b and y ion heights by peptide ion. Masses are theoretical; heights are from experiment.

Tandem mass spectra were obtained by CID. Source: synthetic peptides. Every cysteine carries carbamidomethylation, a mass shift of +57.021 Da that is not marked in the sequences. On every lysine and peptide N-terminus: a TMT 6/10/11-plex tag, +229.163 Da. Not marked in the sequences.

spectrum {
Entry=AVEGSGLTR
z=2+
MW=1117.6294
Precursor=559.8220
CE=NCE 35
# Product m/z, Abund, Ion
175.119, 280, y_1
223.640, 20, y_4^2
276.167, 40, y_2
301.207, 350, b_1
360.188, 60, y_7^2
389.251, 80, y_3
400.276, 260, b_2
409.722, 30, y_8^2
446.272, 539, y_4
529.318, 999, b_3
533.304, 220, y_5
586.340, 120, b_4
590.326, 749, y_6
673.372, 210, b_5
719.368, 360, y_7
730.393, 549, b_6
818.437, 470, y_8
843.477, 569, b_7
944.525, 400, b_8
}

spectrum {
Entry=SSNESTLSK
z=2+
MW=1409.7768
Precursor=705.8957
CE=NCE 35
# Product m/z, Abund, Ion
317.202, 128, b_1
376.276, 757, y_1
404.234, 29, b_2
447.261, 71, y_6^2
463.308, 757, y_2
504.282, 14, y_7^2
518.277, 414, b_3
547.798, 143, y_8^2
576.392, 400, y_3
647.320, 956, b_4
677.440, 514, y_4
734.352, 271, b_5
764.472, 999, y_5
835.399, 314, b_6
893.514, 171, y_6
948.484, 528, b_7
1007.557, 285, y_7
1035.516, 400, b_8
1094.589, 171, y_8
}

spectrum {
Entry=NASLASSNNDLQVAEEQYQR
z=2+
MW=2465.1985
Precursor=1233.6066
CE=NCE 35
# Product m/z, Abund, Ion
415.250, 60, b_2
466.241, 30, y_3
502.282, 150, b_3
594.299, 190, y_4
615.366, 210, b_4
686.403, 300, b_5
723.342, 260, y_5
746.855, 10, y_12^2
773.435, 160, b_6
852.385, 130, y_6
860.468, 50, b_7
923.422, 470, y_7
974.510, 90, b_8
1022.490, 280, y_8
1088.553, 100, b_9
1150.549, 150, y_9
1203.580, 789, b_10
1263.633, 999, y_10
1316.664, 150, b_11
1378.660, 100, y_11
1444.723, 260, b_12
1492.703, 110, y_12
1543.791, 330, b_13
1606.746, 140, y_13
1614.828, 160, b_14
1693.778, 230, y_14
1743.871, 150, b_15
1780.810, 350, y_15
1851.847, 200, y_16
1872.914, 140, b_16
1964.931, 80, y_17
}

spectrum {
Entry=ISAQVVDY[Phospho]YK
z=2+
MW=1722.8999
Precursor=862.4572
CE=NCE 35
# Product m/z, Abund, Ion
343.254, 260, b_1
376.276, 220, y_1
430.286, 180, b_2
501.323, 150, b_3
539.339, 140, y_2
629.382, 559, b_4
728.450, 559, b_5
782.369, 999, y_3
827.519, 390, b_6
897.396, 400, y_4
942.546, 929, b_7
996.464, 639, y_5
1095.532, 390, y_6
1185.575, 110, b_8
1294.628, 140, y_8
1348.639, 200, b_9
1381.660, 450, y_9
}

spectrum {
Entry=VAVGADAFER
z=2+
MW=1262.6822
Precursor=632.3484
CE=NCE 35
# Product m/z, Abund, Ion
304.162, 10, y_2
329.239, 210, b_1
400.276, 220, b_2
451.230, 20, y_3
499.344, 200, b_3
522.267, 999, y_4
556.366, 100, b_4
637.294, 20, y_5
708.331, 20, y_6
742.430, 899, b_6
765.353, 200, y_7
813.467, 180, b_7
864.421, 130, y_8
935.458, 340, y_9
960.535, 80, b_8
1089.578, 140, b_9
}

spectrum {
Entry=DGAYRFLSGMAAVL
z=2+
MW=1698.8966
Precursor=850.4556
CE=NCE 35
# Product m/z, Abund, Ion
345.197, 40, b_1
473.256, 20, b_3
526.790, 10, b_7^2
570.306, 10, b_8^2
598.817, 30, b_9^2
636.319, 20, b_4
648.339, 10, y_7
649.850, 10, y_12^2
664.337, 150, b_10^2
678.361, 20, y_13^2
699.856, 390, b_11^2
735.374, 999, b_12^2
784.908, 649, b_13^2
792.420, 20, b_5
1052.573, 20, b_7
1139.605, 10, b_8
1196.626, 20, b_9
1227.655, 10, y_11
1327.667, 20, b_10
1355.714, 70, y_13
1398.704, 20, b_11
1469.741, 40, b_12
}

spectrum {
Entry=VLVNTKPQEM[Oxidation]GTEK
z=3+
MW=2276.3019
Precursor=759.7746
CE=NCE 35
# Product m/z, Abund, Ion
329.239, 166, b_1
442.323, 166, b_2
541.391, 166, b_3
557.373, 999, b_6^2
669.929, 166, b_8^2
734.450, 333, b_9^2
918.500, 166, y_12^2
975.043, 500, y_13^2
1164.577, 333, y_8
}

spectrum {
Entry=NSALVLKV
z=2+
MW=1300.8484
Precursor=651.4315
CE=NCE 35
# Product m/z, Abund, Ion
344.213, 260, b_1
400.794, 20, y_5^2
431.245, 300, b_2
436.313, 10, y_6^2
475.344, 679, y_2
502.282, 480, b_3
588.428, 749, y_3
592.892, 999, b_7^2
615.366, 629, b_4
687.497, 500, y_4
714.435, 709, b_5
800.581, 430, y_5
827.519, 410, b_6
871.618, 280, y_6
958.650, 310, y_7
}

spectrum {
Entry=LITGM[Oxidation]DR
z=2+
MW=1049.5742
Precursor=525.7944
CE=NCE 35
# Product m/z, Abund, Ion
175.119, 20, y_1
343.254, 10, b_1
456.338, 10, b_2
494.203, 999, y_4
708.334, 10, y_6
876.470, 30, b_6
}

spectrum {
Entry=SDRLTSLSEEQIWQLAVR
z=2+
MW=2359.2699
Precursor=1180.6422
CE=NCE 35
# Product m/z, Abund, Ion
432.229, 90, b_2
458.309, 20, y_4
586.367, 20, y_5
588.330, 60, b_3
674.351, 40, b_10^2
738.381, 20, b_11^2
772.446, 50, y_6
794.923, 70, b_12^2
802.462, 40, b_5
885.531, 40, y_7
887.962, 130, b_13^2
889.494, 40, b_6
951.992, 80, b_14^2
965.031, 999, y_16^2
1002.578, 30, b_7
1008.534, 120, b_15^2
1013.589, 240, y_8
1044.052, 230, b_16^2
1089.610, 20, b_8
1093.586, 270, b_17^2
1142.632, 270, y_9
1218.653, 120, b_9
1271.674, 30, y_10
1347.695, 180, b_10
1358.706, 90, y_11
1471.790, 50, y_12
1475.754, 30, b_11
1558.822, 70, y_13
1588.838, 110, b_12
1659.870, 90, y_14
1772.954, 80, y_15
1774.917, 80, b_13
1902.976, 30, b_14
1929.055, 20, y_16
}

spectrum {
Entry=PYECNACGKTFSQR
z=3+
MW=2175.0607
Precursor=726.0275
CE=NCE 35
# Product m/z, Abund, Ion
390.210, 54, y_3
490.286, 135, b_2
498.295, 54, y_6^2
526.806, 81, y_7^2
537.278, 81, y_4
606.821, 108, y_8^2
619.329, 297, b_3
638.326, 108, y_5
642.340, 135, y_9^2
699.362, 108, y_10^2
769.878, 270, b_9^2
779.360, 540, b_4
820.402, 189, b_10^2
843.898, 81, y_12^2
893.402, 243, b_5
925.430, 162, y_13^2
937.453, 189, b_12^2
964.440, 189, b_6
995.584, 54, y_6
1001.482, 999, b_13^2
1052.605, 81, y_7
1124.470, 27, b_7
1212.636, 54, y_8
}